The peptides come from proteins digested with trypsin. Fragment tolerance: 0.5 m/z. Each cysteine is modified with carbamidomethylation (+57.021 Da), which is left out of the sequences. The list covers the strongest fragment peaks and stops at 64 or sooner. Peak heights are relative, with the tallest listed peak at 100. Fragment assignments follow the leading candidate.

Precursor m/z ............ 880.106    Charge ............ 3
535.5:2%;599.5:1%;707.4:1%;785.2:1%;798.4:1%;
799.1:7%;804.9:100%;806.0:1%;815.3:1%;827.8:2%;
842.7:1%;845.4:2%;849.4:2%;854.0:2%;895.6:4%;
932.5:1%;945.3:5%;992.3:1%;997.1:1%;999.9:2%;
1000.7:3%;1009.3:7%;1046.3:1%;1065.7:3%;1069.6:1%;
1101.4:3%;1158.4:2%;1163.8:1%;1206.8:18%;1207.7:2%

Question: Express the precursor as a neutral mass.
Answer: 2637.296 Da. Working: subtract the proton mass 1.00728 from the m/z, then multiply by 3.

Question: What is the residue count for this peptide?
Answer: Residue count: 23.

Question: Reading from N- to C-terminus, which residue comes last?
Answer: R, that is, arginine.

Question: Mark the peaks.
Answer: 895.6 is y15++ | 945.3 is y16++ +V | 1065.7 is y18++ +IQ | 1101.4 is y19++ +A | 1206.8 is y21++ +PN | 804.9 is y21+++

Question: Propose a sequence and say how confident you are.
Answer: LIPNAIQVCTDSEKHFFTSFGAR
Match confidence: 99%

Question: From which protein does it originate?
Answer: Protein Aster-B (Gramd1b, Q80TI0, Mus musculus), residues 167 to 189 (not unique: other genes encoding it, 1).